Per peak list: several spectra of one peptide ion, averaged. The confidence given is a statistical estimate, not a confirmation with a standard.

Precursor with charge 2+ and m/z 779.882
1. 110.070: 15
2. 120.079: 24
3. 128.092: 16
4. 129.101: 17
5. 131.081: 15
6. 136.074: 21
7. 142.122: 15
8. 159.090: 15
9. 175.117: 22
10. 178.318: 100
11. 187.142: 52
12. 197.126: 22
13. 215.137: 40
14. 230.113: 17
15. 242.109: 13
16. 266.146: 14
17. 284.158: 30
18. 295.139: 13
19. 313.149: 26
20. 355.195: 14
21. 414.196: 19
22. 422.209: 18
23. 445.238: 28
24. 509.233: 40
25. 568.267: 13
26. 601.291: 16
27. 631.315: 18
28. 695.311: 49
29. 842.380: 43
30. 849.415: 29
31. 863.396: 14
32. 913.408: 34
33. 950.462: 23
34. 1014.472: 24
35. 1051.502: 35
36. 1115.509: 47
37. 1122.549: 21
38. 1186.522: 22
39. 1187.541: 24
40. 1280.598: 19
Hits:
1. ITSAATTAFWSGM[+15.9949]AK | high
From protein: Elongation factor G (fusA, P0A6M8)
Position in protein: 63-77
Protein's organism: Escherichia coli
Order not shown by the fragments: I1-T2, S3-A4, G12-K15
Interpreted peaks:
187.14: a2
695.31: y6
1115.51: y10
842.38: y7
509.23: y5
215.14: b2
1051.50: y10-CH4SO
913.41: y8
284.16: b3-H2O
849.42: y8-CH4SO
445.24: y5-CH4SO
120.08: F immonium
1187.54: y11 M+1
1014.47: y9
950.46: y9-CH4SO
197.13: b2-H2O
1186.52: y11
1122.55: y11-CH4SO
1280.60: y13-CH4SO
422.21: y4
631.32: y6-CH4SO
230.11: internal SAA
129.10: y1-H2O
159.09: W immonium
355.20: b4-H2O

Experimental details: organism=Escherichia coli. The spectra were recorded with HCD fragmentation.